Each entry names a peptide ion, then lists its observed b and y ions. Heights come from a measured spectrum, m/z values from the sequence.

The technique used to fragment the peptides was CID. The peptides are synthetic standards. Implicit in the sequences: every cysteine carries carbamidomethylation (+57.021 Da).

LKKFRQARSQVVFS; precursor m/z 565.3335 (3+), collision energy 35
242.1863 2 (b2)
253.1183 15 (y2)
259.1785 1 (b4(2+))
337.2290 1 (b5(2+))
352.1867 1 (y3)
370.2813 1 (b3)
401.2583 1 (b6(2+))
447.2456 1 (y8(2+))
451.2551 1 (y4)
511.2749 2 (y9(2+))
517.3497 1 (b4)
558.3434 1 (b9(2+))
579.3137 1 (y5)
589.3254 1 (y10(2+))
622.3727 2 (b10(2+))
662.8597 4 (y11(2+))
666.3457 1 (y6)
671.9069 34 (b11(2+))
673.4508 11 (b5)
726.9072 29 (y12(2+))
790.9547 2 (y13(2+))
794.9753 100 (b13(2+))
801.5094 1 (b6)
822.4468 1 (y7)
872.5465 1 (b7)
893.4839 1 (y8)
1021.5425 1 (y9)
1028.6476 1 (b8)

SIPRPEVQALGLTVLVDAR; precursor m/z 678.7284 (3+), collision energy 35
201.1234 1 (b2)
246.1561 29 (y2)
276.1686 1 (b5(2+))
287.1714 1 (y5(2+))
298.1761 1 (b3)
336.7056 1 (y6(2+))
361.1830 31 (y3)
387.2294 1 (y7(2+))
443.7715 1 (y8(2+))
454.2534 3 (b8(2+))
454.2773 3 (b4)
460.2514 88 (y4)
472.2822 1 (y9(2+))
489.7720 16 (b9(2+))
528.8242 4 (y10(2+))
551.3300 1 (b5)
564.3428 4 (y11(2+))
573.3355 100 (y5)
574.8248 49 (b11(2+))
628.3721 2 (y12(2+))
631.3668 57 (b12(2+))
672.4039 36 (y6)
680.3726 1 (b6)
681.8906 1 (b13(2+))
731.4248 62 (b14(2+))
742.4276 1 (y14(2+))
773.4516 43 (y7)
779.4410 59 (b7)
790.9540 2 (y15(2+))
869.0045 4 (y16(2+))
886.5356 30 (y8)
907.4996 3 (b8)
943.5571 28 (y9)
974.0729 1 (y18(2+))
978.5367 8 (b9)
1056.6411 2 (y10)
1091.6207 5 (b10)
1127.6783 1 (y11)
1148.6422 3 (b11)
1261.7263 1 (b12)
1362.7739 1 (b13)
1461.8424 1 (b14)

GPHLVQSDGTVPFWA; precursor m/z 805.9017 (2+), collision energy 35
276.1343 8 (y2)
292.1404 1 (b3)
360.1954 1 (b7(2+))
405.2245 1 (b4)
423.2027 1 (y3)
446.2196 1 (b9(2+))
504.2929 2 (b5)
520.2554 67 (y4)
546.2776 1 (b11(2+))
594.8040 1 (b12(2+))
619.3239 4 (y5)
632.3515 3 (b6)
668.3383 3 (b13(2+))
719.3835 1 (b7)
720.3715 1 (y6)
761.3779 26 (b14(2+))
777.3910 3 (y14(2+))
777.3930 3 (y7)
834.4105 3 (b8)
891.4319 1 (b9)
892.4199 1 (y8)
979.4520 2 (y9)
992.4796 5 (b10)
1091.5480 100 (b11)
1107.5105 2 (y10)
1188.6007 1 (b12)
1206.5790 1 (y11)
1319.6631 1 (y12)
1335.6692 7 (b13)
1456.7219 1 (y13)

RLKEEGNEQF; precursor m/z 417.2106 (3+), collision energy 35
166.0863 22 (y1)
270.1924 2 (b2)
294.1448 1 (y2)
328.6899 1 (b5(2+))
357.2007 1 (b6(2+))
414.2221 1 (b7(2+))
478.7434 15 (b8(2+))
527.3300 1 (b4)
537.2303 1 (y4)
542.7727 100 (b9(2+))
594.2518 1 (y5)
713.3940 1 (b6)
827.4370 1 (b7)
956.4796 1 (b8)
1084.5382 1 (b9)

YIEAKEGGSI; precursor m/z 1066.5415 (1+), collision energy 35
333.1768 1 (y4)
406.1973 25 (b3)
462.2195 2 (y5)
477.2344 40 (b4)
590.3144 44 (y6)
605.3293 33 (b5)
661.3515 84 (y7)
734.3719 100 (b6)
790.3941 47 (y8)
791.3934 42 (b7)
848.4149 59 (b8)
903.4782 3 (y9)
935.4469 100 (b9)

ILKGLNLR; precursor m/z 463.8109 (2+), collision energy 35
175.1190 3 (y1)
227.1754 9 (b2)
258.1686 1 (y4(2+))
263.1916 2 (b5(2+))
286.6794 1 (y5(2+))
288.2030 1 (y2)
320.2130 2 (b6(2+))
350.7269 100 (y6(2+))
355.2704 3 (b3)
402.2459 9 (y3)
407.2689 23 (y7(2+))
412.2918 6 (b4)
515.3300 8 (y4)
525.3759 2 (b5)
572.3515 60 (y5)
639.4188 2 (b6)
700.4464 46 (y6)
752.5029 1 (b7)
813.5305 3 (y7)

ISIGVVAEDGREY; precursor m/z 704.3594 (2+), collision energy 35
201.1234 1 (b2)
311.1237 4 (y2)
314.2074 1 (b3)
371.2289 3 (b4)
420.1801 1 (y7(2+))
467.2249 5 (y3)
469.7143 1 (y8(2+))
470.2973 15 (b5)
519.2485 1 (y9(2+))
524.2463 19 (y4)
547.7593 1 (y10(2+))
549.3011 6 (b11(2+))
569.3657 12 (b6)
604.3013 26 (y11(2+))
613.8224 54 (b12(2+))
639.2733 25 (y5)
640.4028 13 (b7)
647.8173 4 (y12(2+))
768.3159 46 (y6)
769.4454 18 (b8)
839.3530 95 (y7)
884.4724 9 (b9)
938.4214 100 (y8)
941.4938 3 (b10)
1037.4899 11 (y9)
1094.5112 28 (y10)
1097.5950 21 (b11)
1207.5953 6 (y11)
1226.6376 7 (b12)
1294.6273 2 (y12)

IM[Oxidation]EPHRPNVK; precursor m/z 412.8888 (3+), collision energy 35
147.1128 2 (y1)
246.1812 1 (y2)
261.1267 9 (b2)
307.1927 1 (y5(2+))
312.6441 1 (b5(2+))
360.2242 1 (y3)
375.7221 9 (y6(2+))
390.1693 16 (b3)
390.6947 16 (b6(2+))
424.2485 34 (y7(2+))
439.2211 1 (b7(2+))
457.2769 4 (y4)
487.2221 1 (b4)
488.7698 58 (y8(2+))
496.2426 4 (b8(2+))
545.7767 11 (b9(2+))
562.2875 100 (y9(2+))
613.3780 1 (y5)
624.2810 1 (b5)
750.4370 1 (y6)
780.3821 1 (b6)
847.4897 1 (y7)

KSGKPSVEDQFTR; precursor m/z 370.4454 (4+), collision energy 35
134.4218 1 (b4(3+))
137.0815 1 (b3(2+))
138.5870 1 (y2(2+))
175.1190 7 (y1)
201.1290 4 (b4(2+))
212.1212 16 (y3(2+))
216.1343 1 (b2)
249.6554 1 (b5(2+))
271.8203 1 (b8(3+))
273.1557 1 (b3)
276.1505 58 (y4(2+))
276.1666 58 (y2)
293.1714 3 (b6(2+))
310.1627 1 (b9(3+))
333.6639 2 (y5(2+))
342.7056 7 (b7(2+))
352.8488 100 (b10(3+))
398.1852 2 (y6(2+))
401.2507 1 (b4)
401.8717 22 (b11(3+))
407.2269 18 (b8(2+))
423.2350 75 (y3)
435.5542 3 (b12(3+))
447.7194 1 (y7(2+))
450.8931 2 (y12(3+))
464.7404 33 (b9(2+))
491.2354 1 (y8(2+))
498.3035 2 (b5)
528.7697 56 (b10(2+))
551.2936 1 (y4)
585.3355 2 (b6)
602.3038 2 (b11(2+))
603.8093 1 (y10(2+))
632.3200 1 (y11(2+))
666.3206 1 (y5)
684.4039 1 (b7)
813.4465 1 (b8)
928.4734 1 (b9)

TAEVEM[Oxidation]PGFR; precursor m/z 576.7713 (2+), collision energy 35
173.0921 9 (b2)
175.1190 4 (y1)
302.1347 25 (b3)
312.1521 2 (y5(2+))
322.1874 3 (y2)
376.6734 4 (y6(2+))
379.2088 3 (y3)
401.2031 25 (b4)
426.2076 2 (y7(2+))
476.2616 100 (y4)
490.7289 42 (y8(2+))
526.2475 7 (y9(2+))
530.2457 15 (b5)
623.2970 35 (y5)
677.2811 34 (b6)
752.3396 86 (y6)
774.3339 1 (b7)
831.3553 4 (b8)
851.4080 51 (y7)
978.4237 9 (b9)
980.4506 33 (y8)
1051.4877 1 (y9)